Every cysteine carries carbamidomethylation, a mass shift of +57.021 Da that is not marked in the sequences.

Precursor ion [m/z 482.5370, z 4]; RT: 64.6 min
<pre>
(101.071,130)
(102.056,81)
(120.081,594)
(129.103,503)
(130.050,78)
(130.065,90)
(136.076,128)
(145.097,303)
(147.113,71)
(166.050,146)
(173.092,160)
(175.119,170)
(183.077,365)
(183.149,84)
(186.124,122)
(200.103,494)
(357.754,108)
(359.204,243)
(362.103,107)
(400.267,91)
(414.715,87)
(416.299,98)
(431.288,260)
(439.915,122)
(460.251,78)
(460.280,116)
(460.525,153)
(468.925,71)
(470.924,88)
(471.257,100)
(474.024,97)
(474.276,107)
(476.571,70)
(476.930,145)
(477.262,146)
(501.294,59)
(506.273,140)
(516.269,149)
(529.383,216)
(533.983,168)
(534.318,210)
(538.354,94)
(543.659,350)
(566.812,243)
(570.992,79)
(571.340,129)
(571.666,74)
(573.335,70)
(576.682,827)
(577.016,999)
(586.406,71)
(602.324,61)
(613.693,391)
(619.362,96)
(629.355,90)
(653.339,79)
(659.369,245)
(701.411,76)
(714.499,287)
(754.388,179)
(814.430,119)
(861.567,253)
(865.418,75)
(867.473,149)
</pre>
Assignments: y1 (147.113); y3 (416.299); y4 (529.383); y6 (714.499); y6^2+ (357.754); y7 (861.567); y7^2+ (431.288); y9^2+ (538.354); y13^2+ (701.411); y15^3+ (543.659); y16^3+ (576.682); y17^3+ (619.362); b2 (200.103); y1-18 (129.103); b2-17 (183.077); imm Q (101.071); imm F (120.081); y16^3+ isotope (577.016)
Top hit: AQVARPGGDTIFGKIIRK
Confidence: 99%
Alternative assignments: -
From protein: Adenosine 5'-monophosphoramidase HINT1 (HINT1, P49773)
Location: 8-25
Residues whose order the peaks leave open: A4-R5, P6-D9, T10-I11, G13-K14, I16-R17

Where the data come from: Species: Homo sapiens. Conditions of this sample: strain: K562; material: cytoplasmic fraction; extract: total protein; method: nanoLC-MS/MS Q Exactive Plus, data-dependent; fraction: unfractionated. Protein digestion was performed with trypsin. Fragmentation type: HCD.